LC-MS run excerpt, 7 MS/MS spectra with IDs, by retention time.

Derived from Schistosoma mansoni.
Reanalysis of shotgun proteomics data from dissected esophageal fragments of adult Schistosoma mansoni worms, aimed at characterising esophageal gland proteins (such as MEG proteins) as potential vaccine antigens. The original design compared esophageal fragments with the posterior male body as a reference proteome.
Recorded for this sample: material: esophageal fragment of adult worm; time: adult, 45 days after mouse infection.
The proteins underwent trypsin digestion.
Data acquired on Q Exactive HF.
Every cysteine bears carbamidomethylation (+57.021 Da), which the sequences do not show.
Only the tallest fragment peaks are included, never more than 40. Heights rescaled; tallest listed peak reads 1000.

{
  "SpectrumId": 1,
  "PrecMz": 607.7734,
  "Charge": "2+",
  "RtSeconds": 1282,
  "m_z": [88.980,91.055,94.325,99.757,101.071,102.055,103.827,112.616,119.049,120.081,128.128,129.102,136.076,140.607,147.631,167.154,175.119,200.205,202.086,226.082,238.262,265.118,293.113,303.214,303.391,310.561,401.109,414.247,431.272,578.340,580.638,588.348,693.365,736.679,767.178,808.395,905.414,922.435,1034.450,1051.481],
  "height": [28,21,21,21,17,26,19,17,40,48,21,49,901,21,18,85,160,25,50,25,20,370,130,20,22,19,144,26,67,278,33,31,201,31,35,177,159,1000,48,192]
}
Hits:
#1 YENDDFQKR: 99%
Taxon: Schistosoma mansoni | Precursor neutral mass: 1213.532 Da
Fragment assignments: 175.119 [y1+]; 303.214 [y2+]; 431.272 [y3+]; 578.340 [y4+]; 693.365 [y5+]; 808.395 [y6+]; 922.435 [y7+]; 1051.481 [y8+]; 293.113 [b2+]; 414.247 [y3-NH3+]; 905.414 [y7-NH3+]; 1034.450 [y8-NH3+]; 265.118 [a2+]; 101.071 [Q immonium]; 102.055 [E immonium]; 120.081 [F immonium]; 136.076 [Y immonium]

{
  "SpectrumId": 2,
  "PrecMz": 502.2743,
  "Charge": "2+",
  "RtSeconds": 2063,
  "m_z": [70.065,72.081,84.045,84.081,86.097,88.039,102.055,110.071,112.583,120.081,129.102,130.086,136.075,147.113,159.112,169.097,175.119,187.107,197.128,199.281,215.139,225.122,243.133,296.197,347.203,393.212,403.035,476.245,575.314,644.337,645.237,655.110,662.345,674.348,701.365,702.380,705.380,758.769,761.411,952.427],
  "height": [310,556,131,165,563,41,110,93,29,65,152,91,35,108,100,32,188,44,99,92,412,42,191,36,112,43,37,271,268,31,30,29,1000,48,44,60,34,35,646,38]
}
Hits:
#1 ELVSVETAR: 99%
Precursor neutral mass: 1002.534 Da
Fragment assignments: 175.119 [y1+]; 347.203 [y3+]; 476.245 [y4+]; 575.314 [y5+]; 662.345 [y6+]; 761.411 [y7+]; 243.133 [b2+]; 644.337 [y6-H2O+]; 225.122 [b2-H2O+]; 102.055 [a1+]; 215.139 [a2+]; 159.112 [int VS-CO]; 169.097 [int VS-H2O]; 187.107 [int VS]; 72.081 [V immonium]; 84.045 [E-H2O immonium]; 86.097 [L/I immonium]

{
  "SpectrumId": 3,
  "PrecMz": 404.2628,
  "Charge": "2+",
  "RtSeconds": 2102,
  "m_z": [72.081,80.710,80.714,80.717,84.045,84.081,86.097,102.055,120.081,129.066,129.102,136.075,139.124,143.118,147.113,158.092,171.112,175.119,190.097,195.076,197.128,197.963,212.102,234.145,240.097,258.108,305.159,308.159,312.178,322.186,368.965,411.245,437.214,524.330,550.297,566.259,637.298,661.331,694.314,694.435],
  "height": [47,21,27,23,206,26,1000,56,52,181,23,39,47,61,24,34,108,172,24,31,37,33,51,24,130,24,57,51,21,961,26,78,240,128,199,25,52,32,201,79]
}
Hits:
#1 LGLLVHR: 99%
Precursor neutral mass: 806.511 Da
Fragment assignments: 175.119 [y1+]; 312.178 [y2+]; 411.245 [y3+]; 524.330 [y4+]; 694.435 [y6+]; 171.112 [b2+]; 158.092 [y1-NH3+]; 143.118 [a2+]; 72.081 [V immonium]; 86.097 [L/I immonium]

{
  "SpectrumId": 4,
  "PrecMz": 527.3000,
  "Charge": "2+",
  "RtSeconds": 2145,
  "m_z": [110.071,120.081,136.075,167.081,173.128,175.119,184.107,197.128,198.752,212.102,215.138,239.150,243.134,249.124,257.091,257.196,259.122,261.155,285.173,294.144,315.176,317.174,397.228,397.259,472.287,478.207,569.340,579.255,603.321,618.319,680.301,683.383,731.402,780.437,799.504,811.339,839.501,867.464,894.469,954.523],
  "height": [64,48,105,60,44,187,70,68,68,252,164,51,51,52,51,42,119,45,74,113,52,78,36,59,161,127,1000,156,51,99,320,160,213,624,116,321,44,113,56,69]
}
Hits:
#1 VDETVIHLK: 90%
Taxon: Schistosoma mansoni | Precursor neutral mass: 1052.585 Da
Fragment assignments: 397.259 [y3+]; 839.501 [y7+]; 954.523 [y8+]; 110.071 [H immonium]
Another precursor seems to contribute: ELMTTMGDR (2+, m/z 527.24): 175.119 [y1+]; 243.134 [b2+]; 478.207 [y4+]; 579.255 [y5+]; 680.301 [y6+]; 811.339 [y7+]

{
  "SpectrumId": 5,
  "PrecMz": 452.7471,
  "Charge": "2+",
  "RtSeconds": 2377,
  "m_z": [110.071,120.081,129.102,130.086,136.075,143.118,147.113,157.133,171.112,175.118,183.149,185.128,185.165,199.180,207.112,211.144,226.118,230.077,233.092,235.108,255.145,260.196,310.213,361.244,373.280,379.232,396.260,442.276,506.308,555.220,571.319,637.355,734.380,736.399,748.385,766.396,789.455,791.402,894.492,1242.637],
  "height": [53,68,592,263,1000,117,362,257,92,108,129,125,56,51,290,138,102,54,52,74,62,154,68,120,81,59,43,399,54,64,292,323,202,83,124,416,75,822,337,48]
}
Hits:
#1 IGYEGLPR: 99%
Precursor neutral mass: 903.480 Da
Fragment assignments: 175.118 [y1+]; 442.276 [y4+]; 571.319 [y5+]; 734.380 [y6+]; 791.402 [y7+]; 171.112 [b2+]; 255.145 [y2-NH3+]; 143.118 [a2+]; 136.075 [Y immonium]
Another precursor seems to contribute: IAYNKEFETLK (3+, m/z 452.58): 147.113 [y1+]; 185.128 [b2+]; 260.196 [y2+]; 361.244 [y3+]; 637.355 [y5+]; 766.396 [y6+]; 894.492 [y7+]; 1242.637 [y10+]

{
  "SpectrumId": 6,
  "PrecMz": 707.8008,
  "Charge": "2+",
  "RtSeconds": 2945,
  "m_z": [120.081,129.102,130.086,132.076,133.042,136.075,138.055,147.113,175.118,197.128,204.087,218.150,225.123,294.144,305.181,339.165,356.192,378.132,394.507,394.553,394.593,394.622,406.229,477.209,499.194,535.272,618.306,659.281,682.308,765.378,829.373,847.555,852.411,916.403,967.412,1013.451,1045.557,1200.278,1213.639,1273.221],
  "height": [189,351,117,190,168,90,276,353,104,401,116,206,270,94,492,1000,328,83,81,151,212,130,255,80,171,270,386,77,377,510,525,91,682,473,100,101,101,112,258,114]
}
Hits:
#1 (pyro)-QLNCSFM(ox)ETSAK: 99%
Taxon: Schistosoma mansoni | Precursor neutral mass: 1413.587 Da
Fragment assignments: 147.113 [y1+]; 218.150 [y2+]; 305.181 [y3+]; 406.229 [y4+]; 535.272 [y5+]; 682.308 [y6+]; 829.373 [y7+]; 916.403 [y8+]; 225.123 [b2+]; 339.165 [b3+]; 499.194 [b4+]; 129.102 [y1-H2O+]; 130.086 [y1-NH3+]; 618.306 [y6-CH4SO+]; 765.378 [y7-CH4SO+]; 852.411 [y8-CH4SO+]; 197.128 [a2+]; 378.132 [int M(ox)ET]; 120.081 [F immonium]; 133.042 [C(cam) immonium]

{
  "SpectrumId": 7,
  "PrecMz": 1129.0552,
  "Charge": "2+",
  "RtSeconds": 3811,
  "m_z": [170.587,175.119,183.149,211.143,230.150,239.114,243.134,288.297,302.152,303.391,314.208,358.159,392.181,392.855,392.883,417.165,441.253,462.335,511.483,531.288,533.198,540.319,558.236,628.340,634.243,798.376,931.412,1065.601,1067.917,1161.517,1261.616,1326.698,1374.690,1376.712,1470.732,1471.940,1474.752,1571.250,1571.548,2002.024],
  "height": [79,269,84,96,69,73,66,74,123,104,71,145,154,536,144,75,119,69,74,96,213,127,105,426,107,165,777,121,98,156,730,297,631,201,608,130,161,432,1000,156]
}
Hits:
#1 LEDAETKPIVMVPSITHFDD: 90%
Taxon: Schistosoma mansoni | Precursor neutral mass: 2256.096 Da
Fragment assignments: 533.198 [y4+]; 634.243 [y5+]; 931.412 [y8+]; 1161.517 [y10+]; 1470.732 [y13+]; 243.134 [b2+]; 358.159 [b3+]; 558.236 [b5+]; 1326.698 [b12+]; 441.253 [int PIVM]; 540.319 [int PIVMV]